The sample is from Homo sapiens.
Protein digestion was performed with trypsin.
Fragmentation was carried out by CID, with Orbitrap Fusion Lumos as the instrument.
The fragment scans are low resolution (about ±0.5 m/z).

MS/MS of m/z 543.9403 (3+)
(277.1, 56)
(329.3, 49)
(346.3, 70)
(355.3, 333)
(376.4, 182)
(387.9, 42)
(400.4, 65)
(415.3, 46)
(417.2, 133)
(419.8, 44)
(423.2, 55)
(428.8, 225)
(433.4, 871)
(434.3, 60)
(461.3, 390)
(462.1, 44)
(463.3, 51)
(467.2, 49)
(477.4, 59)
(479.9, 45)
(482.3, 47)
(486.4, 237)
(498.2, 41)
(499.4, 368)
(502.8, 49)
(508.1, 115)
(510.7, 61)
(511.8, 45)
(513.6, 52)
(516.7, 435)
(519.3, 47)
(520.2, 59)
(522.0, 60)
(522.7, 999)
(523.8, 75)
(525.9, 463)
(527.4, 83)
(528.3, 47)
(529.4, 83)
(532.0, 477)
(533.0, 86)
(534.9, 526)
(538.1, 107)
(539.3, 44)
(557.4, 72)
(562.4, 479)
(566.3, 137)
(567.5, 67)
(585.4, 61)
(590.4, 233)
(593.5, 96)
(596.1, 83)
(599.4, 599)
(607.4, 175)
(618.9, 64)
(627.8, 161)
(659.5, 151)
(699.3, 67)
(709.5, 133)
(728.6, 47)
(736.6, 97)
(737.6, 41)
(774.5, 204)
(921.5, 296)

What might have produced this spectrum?
[TMT6plex]-VAVC[Carbamidomethyl]DM[Oxidation]M[Oxidation]EGK[TMT6plex], high

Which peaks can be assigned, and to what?
b1+ at 329.3, y4++ at 355.3, y1+ at 376.4, b5++ at 387.9, b2+ at 400.4, y5++ at 428.8, y2+ at 433.4, y2+ 13C at 434.3, b6++ at 461.3, y6++ at 486.4, b3+ at 499.4, b7-H2O++ at 525.9, b7++ at 534.9, parent-H2O+++ at 538.1, y3+ at 562.4, y7++ at 566.3, b8-H2O++ at 590.4, b8++ at 599.4, b9++ at 627.8, b4+ at 659.5, y4+ at 709.5, b5+ at 774.5, b6+ at 921.5

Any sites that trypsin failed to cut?
The peptide contains none.